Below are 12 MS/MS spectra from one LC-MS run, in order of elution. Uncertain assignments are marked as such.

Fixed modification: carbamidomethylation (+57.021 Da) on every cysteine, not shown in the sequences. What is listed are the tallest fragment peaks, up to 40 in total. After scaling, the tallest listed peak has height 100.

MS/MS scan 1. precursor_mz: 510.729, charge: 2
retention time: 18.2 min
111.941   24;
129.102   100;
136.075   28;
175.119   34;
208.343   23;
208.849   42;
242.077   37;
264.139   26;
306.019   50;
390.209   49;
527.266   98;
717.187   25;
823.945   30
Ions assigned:
175.119,y1 +R
390.209,y3 +SQ
527.266,y4 +H
264.139,y4 2+
242.077,b3-H2O
136.075,immonium Y
Peptide call: GDSAYHSQR (80%) or other (20%)

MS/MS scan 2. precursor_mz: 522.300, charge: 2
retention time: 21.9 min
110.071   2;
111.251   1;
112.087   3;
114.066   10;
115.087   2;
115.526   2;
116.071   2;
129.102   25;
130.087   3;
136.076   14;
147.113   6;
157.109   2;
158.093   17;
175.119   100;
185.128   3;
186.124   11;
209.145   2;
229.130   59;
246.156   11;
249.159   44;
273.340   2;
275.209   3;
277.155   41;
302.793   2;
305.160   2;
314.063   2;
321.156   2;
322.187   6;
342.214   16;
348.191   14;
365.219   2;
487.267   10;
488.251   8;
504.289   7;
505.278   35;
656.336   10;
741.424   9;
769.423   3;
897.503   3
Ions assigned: none made
Peptide call: unknown

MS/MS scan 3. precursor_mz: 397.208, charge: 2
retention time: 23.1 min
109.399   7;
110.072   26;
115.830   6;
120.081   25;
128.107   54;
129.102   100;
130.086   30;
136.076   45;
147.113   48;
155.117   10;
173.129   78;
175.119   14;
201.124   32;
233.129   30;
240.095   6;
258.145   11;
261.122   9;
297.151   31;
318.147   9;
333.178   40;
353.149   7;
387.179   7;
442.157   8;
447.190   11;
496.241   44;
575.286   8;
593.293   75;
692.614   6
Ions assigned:
147.113,y1 +K
333.178,y3 +GE
496.241,y4 +Y
593.293,y5 +P
297.151,y5 2+
201.124,b2 +VT
129.102,y1-H2O
130.086,y1-NH3
258.145,y2-H2O
575.286,y5-H2O
173.129,a2
233.129,internal-PY-CO
261.122,internal-PY
318.147,internal-PYG
447.190,internal-PYGE
136.076,immonium Y
Peptide call: VTPYGEK (75%) or other (25%)

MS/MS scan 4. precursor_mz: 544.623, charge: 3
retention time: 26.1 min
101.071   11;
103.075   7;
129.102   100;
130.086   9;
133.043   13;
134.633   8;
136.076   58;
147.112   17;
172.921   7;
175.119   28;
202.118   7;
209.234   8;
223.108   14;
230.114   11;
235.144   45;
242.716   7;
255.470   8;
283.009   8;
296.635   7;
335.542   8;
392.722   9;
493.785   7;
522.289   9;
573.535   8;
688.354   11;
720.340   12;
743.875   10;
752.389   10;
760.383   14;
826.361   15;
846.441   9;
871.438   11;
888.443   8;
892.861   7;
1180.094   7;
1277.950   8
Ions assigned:
147.112,y1 +K
760.383,y6
888.443,y7 +Q
688.354,y11 2+
752.389,y12 2+ +Q
129.102,y1-H2O
130.086,y1-NH3
871.438,y7-NH3
743.875,y12-NH3 2+
101.071,immonium Q
133.043,immonium C(cam)
Peptide call: KQTLCLQAQREEK (90%)
PTMs: only the fixed ones
Chemical formula: C67H118N22O23S
Order taken from the database: T3-L6, A8-E12

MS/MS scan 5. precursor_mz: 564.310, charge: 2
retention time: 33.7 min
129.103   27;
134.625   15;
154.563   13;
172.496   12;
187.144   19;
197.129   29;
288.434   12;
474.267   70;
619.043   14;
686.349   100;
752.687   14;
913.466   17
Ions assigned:
474.267,y4
686.349,y6 +PD
913.466,y9 +AGV
197.129,b2-H2O
187.144,a2
Peptide call: LTAGVPDTPTR (65%) or other (35%)

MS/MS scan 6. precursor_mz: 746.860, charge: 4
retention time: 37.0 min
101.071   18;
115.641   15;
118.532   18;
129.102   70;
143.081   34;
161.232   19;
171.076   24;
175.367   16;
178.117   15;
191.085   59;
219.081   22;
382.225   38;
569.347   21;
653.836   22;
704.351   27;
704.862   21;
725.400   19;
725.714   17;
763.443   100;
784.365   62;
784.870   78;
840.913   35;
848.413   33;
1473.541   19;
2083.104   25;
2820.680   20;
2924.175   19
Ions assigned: none made
Peptide call: no confident match

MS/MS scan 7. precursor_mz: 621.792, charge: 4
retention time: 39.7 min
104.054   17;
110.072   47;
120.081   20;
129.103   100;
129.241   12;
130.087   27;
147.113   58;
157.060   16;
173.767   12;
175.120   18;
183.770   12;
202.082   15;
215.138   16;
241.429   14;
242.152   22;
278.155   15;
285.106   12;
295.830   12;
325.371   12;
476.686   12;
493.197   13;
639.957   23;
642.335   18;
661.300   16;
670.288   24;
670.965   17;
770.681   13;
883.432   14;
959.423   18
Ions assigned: none made
Peptide call: unassigned

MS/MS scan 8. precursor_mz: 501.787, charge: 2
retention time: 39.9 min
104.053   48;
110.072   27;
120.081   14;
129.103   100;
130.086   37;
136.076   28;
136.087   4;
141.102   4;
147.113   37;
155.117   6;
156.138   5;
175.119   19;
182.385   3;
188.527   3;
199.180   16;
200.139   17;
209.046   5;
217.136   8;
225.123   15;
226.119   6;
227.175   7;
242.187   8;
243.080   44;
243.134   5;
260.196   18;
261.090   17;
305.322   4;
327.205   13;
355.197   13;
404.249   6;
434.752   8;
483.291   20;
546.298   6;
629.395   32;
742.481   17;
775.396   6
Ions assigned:
147.113,y1 +K
260.196,y2 +L
404.249,y4 +SG
629.395,y6 +KP
742.481,y7 +L
261.090,b2 +[Acetyl]-SM
129.103,y1-H2O
130.086,y1-NH3
242.187,y2-H2O
483.291,y5-H2O
243.080,b2-H2O
355.197,internal-PSGL
104.053,immonium M
Peptide call: [Acetyl]-SMLKPSGLK (90%)
PTMs: acetylation on the N-terminus
Chemical formula: C44H79N11O13S
Order taken from the database: S1-M2, K4-P5, S6-G7

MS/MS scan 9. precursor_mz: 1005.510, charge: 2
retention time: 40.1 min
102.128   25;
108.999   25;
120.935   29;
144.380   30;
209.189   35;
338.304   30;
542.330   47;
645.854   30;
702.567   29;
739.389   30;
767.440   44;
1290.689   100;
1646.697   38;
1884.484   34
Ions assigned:
542.330,y5
767.440,y7 +PQ
1290.689,y12
645.854,y12 2+
Peptide call: SSSATASQPPESLPQPGLQK (60%) or other (40%)

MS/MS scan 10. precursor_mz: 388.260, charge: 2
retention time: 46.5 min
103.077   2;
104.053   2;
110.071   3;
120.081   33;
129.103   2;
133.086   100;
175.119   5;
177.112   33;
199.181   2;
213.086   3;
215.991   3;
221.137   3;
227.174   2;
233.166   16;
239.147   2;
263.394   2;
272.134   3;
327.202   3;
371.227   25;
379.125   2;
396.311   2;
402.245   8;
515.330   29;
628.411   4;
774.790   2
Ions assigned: none made
Peptide call: unknown

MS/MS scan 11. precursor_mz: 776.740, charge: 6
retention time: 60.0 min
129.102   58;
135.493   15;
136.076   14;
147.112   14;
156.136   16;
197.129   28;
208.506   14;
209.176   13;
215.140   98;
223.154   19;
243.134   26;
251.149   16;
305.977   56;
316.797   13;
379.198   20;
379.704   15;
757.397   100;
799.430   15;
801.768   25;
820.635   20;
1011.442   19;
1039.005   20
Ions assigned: none made
Peptide call: none found

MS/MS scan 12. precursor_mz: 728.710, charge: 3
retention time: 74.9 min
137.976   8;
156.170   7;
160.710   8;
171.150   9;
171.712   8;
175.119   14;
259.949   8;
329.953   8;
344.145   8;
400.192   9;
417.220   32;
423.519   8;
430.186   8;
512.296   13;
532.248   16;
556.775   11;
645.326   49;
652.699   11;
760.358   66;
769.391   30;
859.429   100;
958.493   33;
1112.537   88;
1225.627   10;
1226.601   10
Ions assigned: none made
Peptide call: none found
Seems to contain ions of: NRLQQELDDLVVDLDNQR [z=3] - y1 175.119, y3 417.220, b4 512.296, y4 532.248, y6 760.358, b6 769.391, y7 859.429, y8 958.493, b9 1112.537

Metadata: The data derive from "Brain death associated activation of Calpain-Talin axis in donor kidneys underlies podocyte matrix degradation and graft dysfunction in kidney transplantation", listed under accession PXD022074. The analysed material came from Homo sapiens. Recorded for this sample: run type: fraction series; material: kidney cortex biopsy, pooled; fraction: gel slice 05. Peptides were produced with trypsin as the protease. The instrument used was Q Exactive HF.